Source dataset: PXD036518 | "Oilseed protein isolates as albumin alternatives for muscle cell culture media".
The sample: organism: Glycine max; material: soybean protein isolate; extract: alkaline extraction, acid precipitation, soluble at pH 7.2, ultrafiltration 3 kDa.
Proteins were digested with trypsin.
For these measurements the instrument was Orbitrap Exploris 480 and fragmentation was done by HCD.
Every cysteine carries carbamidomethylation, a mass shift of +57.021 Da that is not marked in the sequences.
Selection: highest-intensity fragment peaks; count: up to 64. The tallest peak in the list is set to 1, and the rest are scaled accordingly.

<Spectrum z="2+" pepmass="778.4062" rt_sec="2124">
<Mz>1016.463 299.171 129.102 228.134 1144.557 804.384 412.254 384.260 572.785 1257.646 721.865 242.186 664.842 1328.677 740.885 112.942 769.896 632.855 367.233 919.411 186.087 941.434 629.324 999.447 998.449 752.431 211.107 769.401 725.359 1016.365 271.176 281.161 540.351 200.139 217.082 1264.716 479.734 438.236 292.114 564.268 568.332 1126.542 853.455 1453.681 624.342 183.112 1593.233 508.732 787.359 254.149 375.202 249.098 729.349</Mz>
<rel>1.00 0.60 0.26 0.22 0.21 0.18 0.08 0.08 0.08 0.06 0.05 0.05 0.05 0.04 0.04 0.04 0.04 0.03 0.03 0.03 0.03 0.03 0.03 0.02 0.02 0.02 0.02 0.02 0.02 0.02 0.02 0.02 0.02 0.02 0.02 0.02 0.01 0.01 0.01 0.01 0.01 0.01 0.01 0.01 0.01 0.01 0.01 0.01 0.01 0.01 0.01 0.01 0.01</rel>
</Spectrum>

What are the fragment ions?
- 292.114: y3+ +SEG
- 804.384: y7+
- 919.411: y8+ +D
- 1016.463: y9+ +P
- 508.732: y9++
- 1144.557: y10+ +K
- 572.785: y10++
- 1257.646: y11+ +L
- 629.324: y11++
- 1328.677: y12+ +A
- 664.842: y12++
- 721.865: y13++ +N
- 228.134: b2+ +LN
- 299.171: b3+ +A
- 412.254: b4+ +L
- 540.351: b5+ +K
- 752.431: b7+ +PD
- 568.332: b10++ +NRI
- 632.855: b11++ +E
- 740.885: b13++ +SE
- 787.359: y7-NH3+
- 998.449: y9-H2O+
- 1126.542: y10-H2O+
- 564.268: y10-NH3++
- 211.107: b2-NH3+
- 281.161: b3-H2O+
- 624.342: b11-NH3++
- 200.139: a2+
- 271.176: a3+
- 384.260: a4+
- 769.401: p-H2O++
- 769.896: p-NH3++
- 186.087: NA internal
- 217.082: ES internal
- 242.186: LK internal
- 725.359: PDNRIE internal
- 999.447: y9-H2O+ iso1

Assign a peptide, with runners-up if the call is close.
{"LNALKPDNRIESEG": "99%"}

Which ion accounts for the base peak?
The peak at m/z 1016.463 belongs to y9+, i.e. the last 9 residues (PDNRIESEG), charge 1+.

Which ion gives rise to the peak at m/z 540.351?
Ion b5+ is the peak at m/z 540.351: the first 5 residues (LNALK), charge 1+.